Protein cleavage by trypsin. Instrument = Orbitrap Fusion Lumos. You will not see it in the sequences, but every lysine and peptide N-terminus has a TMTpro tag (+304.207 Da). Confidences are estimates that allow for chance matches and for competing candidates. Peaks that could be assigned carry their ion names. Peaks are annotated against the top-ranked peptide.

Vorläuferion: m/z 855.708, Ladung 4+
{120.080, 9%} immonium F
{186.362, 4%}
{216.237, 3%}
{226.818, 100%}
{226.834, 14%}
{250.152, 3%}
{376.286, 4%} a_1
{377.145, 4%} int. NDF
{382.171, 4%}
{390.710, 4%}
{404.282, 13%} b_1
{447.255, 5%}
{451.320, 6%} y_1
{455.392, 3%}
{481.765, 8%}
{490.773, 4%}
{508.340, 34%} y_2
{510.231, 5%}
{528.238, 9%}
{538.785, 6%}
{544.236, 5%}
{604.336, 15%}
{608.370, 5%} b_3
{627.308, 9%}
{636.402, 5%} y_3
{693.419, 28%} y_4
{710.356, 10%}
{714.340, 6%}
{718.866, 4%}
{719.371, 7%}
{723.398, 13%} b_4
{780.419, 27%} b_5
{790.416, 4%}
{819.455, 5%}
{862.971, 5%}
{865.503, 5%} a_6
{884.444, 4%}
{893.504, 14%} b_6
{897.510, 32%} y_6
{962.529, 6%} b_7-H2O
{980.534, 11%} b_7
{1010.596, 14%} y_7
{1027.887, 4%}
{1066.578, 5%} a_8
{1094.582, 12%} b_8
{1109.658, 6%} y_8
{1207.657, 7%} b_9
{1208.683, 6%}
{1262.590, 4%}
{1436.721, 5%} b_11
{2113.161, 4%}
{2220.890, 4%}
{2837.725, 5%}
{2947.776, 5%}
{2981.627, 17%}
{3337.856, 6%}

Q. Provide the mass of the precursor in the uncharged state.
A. That works out to 3418.803 Da: (m/z − 1.00728) × 4.

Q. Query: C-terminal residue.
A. Lysine (K)

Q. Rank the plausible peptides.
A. VGFN(deam)GLSNINDFLSPTGGSGAVIGFGQGK (0.99)

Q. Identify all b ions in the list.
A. b1, b3, b4, b5, b6, b7, b8, b9 and b11.

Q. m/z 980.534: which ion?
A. m/z: 980.534 | Ion: b_7 | Description: the first 7 residues (VGFNGLS), charge 1+

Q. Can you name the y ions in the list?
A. y1, y2, y3, y4, y6, y7 and y8.